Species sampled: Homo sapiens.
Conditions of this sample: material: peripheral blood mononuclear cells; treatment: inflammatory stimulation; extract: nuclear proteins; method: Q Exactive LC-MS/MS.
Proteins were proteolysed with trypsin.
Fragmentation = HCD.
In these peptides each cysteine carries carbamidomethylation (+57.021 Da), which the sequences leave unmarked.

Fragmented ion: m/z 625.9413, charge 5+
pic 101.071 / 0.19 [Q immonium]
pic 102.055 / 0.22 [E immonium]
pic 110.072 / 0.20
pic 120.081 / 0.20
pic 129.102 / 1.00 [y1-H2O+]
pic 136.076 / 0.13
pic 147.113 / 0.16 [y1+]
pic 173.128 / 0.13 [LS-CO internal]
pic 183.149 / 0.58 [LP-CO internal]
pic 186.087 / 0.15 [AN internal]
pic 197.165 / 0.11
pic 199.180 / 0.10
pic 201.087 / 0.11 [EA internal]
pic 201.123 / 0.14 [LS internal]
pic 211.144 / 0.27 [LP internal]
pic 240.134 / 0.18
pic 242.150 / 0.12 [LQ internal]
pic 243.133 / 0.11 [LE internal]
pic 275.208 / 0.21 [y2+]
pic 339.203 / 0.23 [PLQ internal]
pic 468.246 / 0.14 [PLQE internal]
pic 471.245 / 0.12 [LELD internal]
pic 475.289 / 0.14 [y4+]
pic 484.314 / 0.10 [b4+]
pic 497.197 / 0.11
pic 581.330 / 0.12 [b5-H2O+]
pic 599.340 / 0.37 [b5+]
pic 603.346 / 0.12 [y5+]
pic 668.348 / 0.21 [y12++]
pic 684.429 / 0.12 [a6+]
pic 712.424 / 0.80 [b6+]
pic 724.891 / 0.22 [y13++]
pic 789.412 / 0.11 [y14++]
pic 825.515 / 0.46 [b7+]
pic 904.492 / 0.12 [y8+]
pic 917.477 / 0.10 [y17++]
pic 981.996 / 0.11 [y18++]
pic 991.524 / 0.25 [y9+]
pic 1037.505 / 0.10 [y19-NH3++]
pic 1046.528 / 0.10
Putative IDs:
#1 KLELDILPLQEANAELSEKSGMLQAEKK: 0.99
Elemental formula: C136H233N35O46S
Error: +0.4 ppm
Explained intensity: 87%
Backbone bonds with an ion: 15 of 27
Species: Homo sapiens
Precursor neutral mass: 3124.670 Da
Order not shown by the fragments: K1-L4, P8-Q10, A12-A14, S17-K19, G21-L23, A25-E26